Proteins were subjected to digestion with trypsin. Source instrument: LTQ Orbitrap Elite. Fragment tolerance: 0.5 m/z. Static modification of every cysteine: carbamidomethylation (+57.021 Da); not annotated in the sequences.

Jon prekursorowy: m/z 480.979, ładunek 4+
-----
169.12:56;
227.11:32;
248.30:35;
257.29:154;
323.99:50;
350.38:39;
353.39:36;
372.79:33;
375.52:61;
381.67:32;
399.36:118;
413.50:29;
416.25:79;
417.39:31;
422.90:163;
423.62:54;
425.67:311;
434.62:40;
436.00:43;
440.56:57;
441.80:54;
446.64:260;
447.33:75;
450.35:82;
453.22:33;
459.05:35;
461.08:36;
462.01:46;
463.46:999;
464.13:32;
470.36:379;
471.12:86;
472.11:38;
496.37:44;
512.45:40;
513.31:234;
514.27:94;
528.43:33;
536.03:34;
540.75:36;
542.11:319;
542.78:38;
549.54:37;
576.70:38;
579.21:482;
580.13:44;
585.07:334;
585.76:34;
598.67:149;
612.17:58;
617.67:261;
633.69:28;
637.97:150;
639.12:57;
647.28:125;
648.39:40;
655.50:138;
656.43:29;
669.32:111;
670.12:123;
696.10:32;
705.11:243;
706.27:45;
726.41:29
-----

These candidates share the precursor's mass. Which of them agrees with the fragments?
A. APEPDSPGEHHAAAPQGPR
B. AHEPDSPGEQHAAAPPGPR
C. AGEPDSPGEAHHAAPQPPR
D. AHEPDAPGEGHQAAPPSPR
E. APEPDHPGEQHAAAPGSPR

Pick E, APEPDHPGEQHAAAPGSPR. The counts of b and y ions that match are 11 for A, 5 for B, 5 for C, 6 for D and 25 for E.

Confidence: very high
Labelled peaks:
ion	m/z
b(2)	169.12
y(5)^2	257.29
b(11)^3 or y(4)-NH3	399.36
y(4)	416.25
y(4) M+1	417.39
y(13)^3	425.67
b(13)^3	446.64
b(14)^3	470.36
y(5)	513.31
y(5) M+1	514.27
y(16)^3	542.11
y(17)^3	585.07
b(11)^2	598.67
y(18)^3	617.67
y(13)^2	637.97
b(6)	647.28
b(6) M+1	648.39
y(7)	655.50
y(7) M+1	656.43
b(13)^2	669.32
b(14)^2	705.11